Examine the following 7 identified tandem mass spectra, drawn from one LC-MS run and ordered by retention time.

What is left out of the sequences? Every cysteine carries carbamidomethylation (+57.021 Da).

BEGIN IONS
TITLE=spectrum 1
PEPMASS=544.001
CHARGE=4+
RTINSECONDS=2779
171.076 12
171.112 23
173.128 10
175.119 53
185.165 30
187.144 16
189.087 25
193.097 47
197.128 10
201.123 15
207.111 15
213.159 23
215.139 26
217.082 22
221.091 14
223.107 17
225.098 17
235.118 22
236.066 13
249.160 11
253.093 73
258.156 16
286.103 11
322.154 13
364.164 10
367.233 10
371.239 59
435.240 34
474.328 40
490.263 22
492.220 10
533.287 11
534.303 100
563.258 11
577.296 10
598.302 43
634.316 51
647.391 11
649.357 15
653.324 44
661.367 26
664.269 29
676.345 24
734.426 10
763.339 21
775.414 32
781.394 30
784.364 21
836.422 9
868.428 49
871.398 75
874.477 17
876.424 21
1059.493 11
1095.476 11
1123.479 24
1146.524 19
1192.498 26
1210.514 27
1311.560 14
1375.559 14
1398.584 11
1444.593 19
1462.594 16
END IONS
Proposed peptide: DHPHEM(+15.99)RPETESLYLM(+15.99)R (high)
Backbone bonds with an ion: 7 of 16
Interpreted peaks: 175.119 (y1); 225.098 (a2); 253.093 (b2); 258.156 (y2-64); 322.154 (y2); 371.239 (y3-64); 435.240 (y3); 534.303 (y4-64); 598.302 (y4); 647.391 (y5-64); 781.394 (y6-17); 1375.559 (b11); 1444.593 (b12-18); 1462.594 (b12)

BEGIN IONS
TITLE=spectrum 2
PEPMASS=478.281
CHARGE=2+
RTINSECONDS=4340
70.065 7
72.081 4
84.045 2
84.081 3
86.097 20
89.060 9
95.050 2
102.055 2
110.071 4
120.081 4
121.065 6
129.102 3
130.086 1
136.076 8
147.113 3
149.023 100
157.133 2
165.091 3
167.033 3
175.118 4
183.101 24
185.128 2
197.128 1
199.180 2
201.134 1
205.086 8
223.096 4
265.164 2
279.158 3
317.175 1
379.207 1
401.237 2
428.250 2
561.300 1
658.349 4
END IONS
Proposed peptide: AIIPSIEGR (high); or ALLPWVEK (very low)
Backbone bonds with an ion: 4 of 8; Protein's organism: Schistosoma mansoni
Interpreted peaks for the leading candidate: 70.065 (Imm-P); 84.045 (Imm-E-18); 86.097 (Imm-L/I); 102.055 (Imm-E); 157.133 (a2); 175.118 (y1); 185.128 (b2); 561.300 (y5); 658.349 (y6)

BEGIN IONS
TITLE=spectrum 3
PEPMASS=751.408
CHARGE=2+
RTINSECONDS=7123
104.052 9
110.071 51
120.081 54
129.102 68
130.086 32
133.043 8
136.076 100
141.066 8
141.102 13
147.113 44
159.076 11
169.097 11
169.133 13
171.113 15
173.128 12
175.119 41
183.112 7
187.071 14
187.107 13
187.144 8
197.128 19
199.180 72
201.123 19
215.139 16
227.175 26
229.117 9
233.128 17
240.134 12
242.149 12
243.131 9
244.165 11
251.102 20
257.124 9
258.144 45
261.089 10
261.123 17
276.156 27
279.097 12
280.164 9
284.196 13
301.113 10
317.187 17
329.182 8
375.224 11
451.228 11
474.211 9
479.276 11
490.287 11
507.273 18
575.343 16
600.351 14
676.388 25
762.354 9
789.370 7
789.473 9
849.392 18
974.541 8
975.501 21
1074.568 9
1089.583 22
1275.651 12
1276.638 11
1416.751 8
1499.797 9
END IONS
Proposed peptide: SVAAVVGSVSPELMR (high)
Backbone bonds with an ion: 6 of 14; Protein's organism: Schistosoma mansoni
Interpreted peaks: 104.052 (Imm-M); 169.097 (b2-18); 175.119 (y1); 187.107 (b2); 240.134 (b3-18); 258.144 (b3); 329.182 (b4); 451.228 (y8-17(2+)); 975.501 (y9); 1074.568 (y10)

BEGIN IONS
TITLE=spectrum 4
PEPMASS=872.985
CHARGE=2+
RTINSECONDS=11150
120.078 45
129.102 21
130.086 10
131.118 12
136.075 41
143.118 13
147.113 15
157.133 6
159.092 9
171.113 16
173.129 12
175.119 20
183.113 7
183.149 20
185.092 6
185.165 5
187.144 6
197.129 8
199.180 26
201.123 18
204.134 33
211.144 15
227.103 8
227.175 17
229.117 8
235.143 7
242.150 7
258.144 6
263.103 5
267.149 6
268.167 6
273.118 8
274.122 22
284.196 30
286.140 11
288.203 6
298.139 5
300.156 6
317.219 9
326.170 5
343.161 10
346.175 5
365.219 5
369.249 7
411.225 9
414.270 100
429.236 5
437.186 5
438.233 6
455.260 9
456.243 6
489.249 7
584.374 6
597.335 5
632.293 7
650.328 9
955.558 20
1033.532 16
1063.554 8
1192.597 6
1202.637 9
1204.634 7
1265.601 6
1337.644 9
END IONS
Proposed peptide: ILGLGDLGAYGMGIPIGK (high)
Backbone bonds with an ion: 8 of 17
Interpreted peaks: 129.102 (y1-18); 130.086 (y1-17); 136.075 (Imm-Y); 147.113 (y1); 199.180 (a2); 204.134 (y2); 227.175 (b2); 242.150 (int(LGA)); 268.167 (int(GIP)); 284.196 (b3); 286.140 (int(LGD)); 317.219 (y3); 343.161 (int(GLGD)); 414.270 (y4); 584.374 (y6); 1063.554 (y11)

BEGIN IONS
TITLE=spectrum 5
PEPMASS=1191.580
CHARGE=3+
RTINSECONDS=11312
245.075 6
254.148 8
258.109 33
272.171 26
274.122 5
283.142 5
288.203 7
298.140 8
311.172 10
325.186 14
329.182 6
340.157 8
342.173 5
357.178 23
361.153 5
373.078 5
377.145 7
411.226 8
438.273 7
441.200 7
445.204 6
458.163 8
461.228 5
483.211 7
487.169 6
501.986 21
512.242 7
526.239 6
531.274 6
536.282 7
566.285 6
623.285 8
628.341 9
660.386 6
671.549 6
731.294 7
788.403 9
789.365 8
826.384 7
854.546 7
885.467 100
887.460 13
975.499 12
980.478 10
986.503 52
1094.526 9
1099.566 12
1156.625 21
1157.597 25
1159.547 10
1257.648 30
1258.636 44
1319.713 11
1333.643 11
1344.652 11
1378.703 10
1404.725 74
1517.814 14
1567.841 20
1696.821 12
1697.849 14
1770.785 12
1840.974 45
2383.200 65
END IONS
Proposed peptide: ADAVCTFAYCDSLEKPVQLFTGITPGCIVSPR (high)
Backbone bonds with an ion: 10 of 31; Protein's organism: Schistosoma mansoni
Interpreted peaks: 258.109 (b3); 272.171 (y2); 274.122 (int(CI)); 325.186 (int(PVQ)); 329.182 (a4); 342.173 (y3-17); 357.178 (b4); 361.153 (int(VCT)); 438.273 (int(PVQL)); 788.403 (y7); 885.467 (y8); 986.503 (y9); 1156.625 (y11); 1257.648 (y12); 1344.652 (b24(2+)); 1404.725 (y13); 1517.814 (y14)

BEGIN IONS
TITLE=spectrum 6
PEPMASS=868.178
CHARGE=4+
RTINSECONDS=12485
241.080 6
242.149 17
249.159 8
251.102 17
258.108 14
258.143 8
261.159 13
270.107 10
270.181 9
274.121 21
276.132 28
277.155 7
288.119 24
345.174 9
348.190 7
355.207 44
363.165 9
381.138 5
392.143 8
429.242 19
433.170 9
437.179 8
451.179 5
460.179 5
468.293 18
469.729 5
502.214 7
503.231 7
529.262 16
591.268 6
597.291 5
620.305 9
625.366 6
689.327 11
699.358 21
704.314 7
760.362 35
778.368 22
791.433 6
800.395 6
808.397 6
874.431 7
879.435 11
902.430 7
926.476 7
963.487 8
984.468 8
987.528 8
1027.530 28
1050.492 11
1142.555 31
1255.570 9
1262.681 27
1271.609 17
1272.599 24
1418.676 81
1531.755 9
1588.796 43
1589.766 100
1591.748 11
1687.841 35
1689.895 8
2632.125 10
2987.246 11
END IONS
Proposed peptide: FQSSAVSALQEASEAYLVGLFEDTNLCAIHAK (high)
Backbone bonds with an ion: 15 of 31; Protein's organism: Schistosoma mansoni
Interpreted peaks: 242.149 (int(LQ)); 249.159 (int(YL-28)); 258.108 (int(QE)); 258.143 (int(SAV)); 261.159 (int(LF)); 270.107 (int(EAS-18)); 270.181 (int(LVG)); 274.121 (int(LC)); 276.132 (b2); 277.155 (int(YL)); 288.119 (int(EAS)); 345.174 (int(SSAV)); 348.190 (int(AYL)); 355.207 (y3); 363.165 (b3); 392.143 (int(FED)); 433.170 (b4-17); 451.179 (int(SEAY)); 468.293 (y4); 503.231 (b5-18); 620.305 (b6); 689.327 (b7-18); 699.358 (y6); 760.362 (b8-18); 778.368 (b8); 874.431 (b9-17); 926.476 (y8); 1027.530 (y9); 1142.555 (y10); 1271.609 (y11); 1418.676 (y12); 1531.755 (y13); 1588.796 (y14); 1687.841 (y15)

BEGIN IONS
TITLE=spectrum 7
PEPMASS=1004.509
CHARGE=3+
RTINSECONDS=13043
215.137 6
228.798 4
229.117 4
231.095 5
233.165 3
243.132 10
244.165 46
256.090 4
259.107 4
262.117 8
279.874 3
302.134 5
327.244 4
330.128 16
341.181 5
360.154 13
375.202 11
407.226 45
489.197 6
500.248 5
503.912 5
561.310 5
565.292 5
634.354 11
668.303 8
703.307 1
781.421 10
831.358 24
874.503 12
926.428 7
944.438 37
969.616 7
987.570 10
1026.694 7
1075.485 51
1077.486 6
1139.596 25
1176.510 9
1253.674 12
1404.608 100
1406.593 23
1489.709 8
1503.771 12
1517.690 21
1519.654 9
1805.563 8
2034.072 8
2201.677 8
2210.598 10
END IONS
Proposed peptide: LDTSGHGYLMVDDILEIGTSLFNIYPK (high)
Backbone bonds with an ion: 12 of 26
Interpreted peaks: 215.137 (int(LE-28)); 229.117 (b2); 243.132 (int(LE)); 244.165 (y2); 262.117 (int(FN)); 330.128 (int(VDD)); 375.202 (int(LFN)); 407.226 (y3); 634.354 (y5); 668.303 (b7); 781.421 (y6); 831.358 (b8); 926.428 (b9-18); 944.438 (b9); 1075.485 (b10); 1139.596 (y10); 1404.608 (b13); 1517.690 (b14)

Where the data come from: organism=Schistosoma mansoni. Conditions of this sample: material: male posterior third (back end); time: adult, 45 days after mouse infection; sex: male. Peptides were produced with trypsin as the protease.